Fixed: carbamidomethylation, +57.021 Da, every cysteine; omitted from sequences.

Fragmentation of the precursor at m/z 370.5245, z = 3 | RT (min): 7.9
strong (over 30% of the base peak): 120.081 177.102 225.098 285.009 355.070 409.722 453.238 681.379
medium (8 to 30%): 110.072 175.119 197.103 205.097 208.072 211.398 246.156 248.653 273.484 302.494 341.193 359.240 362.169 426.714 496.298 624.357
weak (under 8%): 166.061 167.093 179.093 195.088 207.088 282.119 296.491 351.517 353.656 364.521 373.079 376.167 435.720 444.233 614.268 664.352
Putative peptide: GFSHGQHLAR (99%)
Modified residues: none | Elemental formula: C48H72N18O13 | Theoretical neutral mass: 1108.5526 Da | Precursor mass error: -0.9 ppm | Source protein: Zinc finger protein 467 (ZNF467, Q7Z7K2) | Location: 439-448 | Protein's organism: Homo sapiens | Precursor neutral mass: 1108.552 Da | Residues the ladder does not order: none
Assigned peaks: y1 175.119; y2 246.156; y3 359.240; y4 496.298; y4^2 248.653; y5 624.357; y6 681.379; y6^2 341.193; y7^2 409.722; y7^3 273.484; y8^2 453.238; y8^3 302.494; y9^3 351.517; b2 205.097; b6 614.268; b7^2 376.167; y6-NH3 664.352; y8-H2O^2 444.233; a2 177.102; parent-H2O^3 364.521; internal HG-CO 167.093; internal HG 195.088; internal SH-CO 197.103; internal SH-H2O 207.088; internal SH 225.098; internal SHG 282.119; immonium H 110.072; immonium F 120.081

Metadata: Sample from Homo sapiens. Conditions of this sample: strain: U2OS; material: cells; extract: SUMO-modified peptides enriched; method: Q Exactive HF, fractionated; fraction: fraction 5. The peptides come from proteins digested with trypsin. Fragmentation | HCD.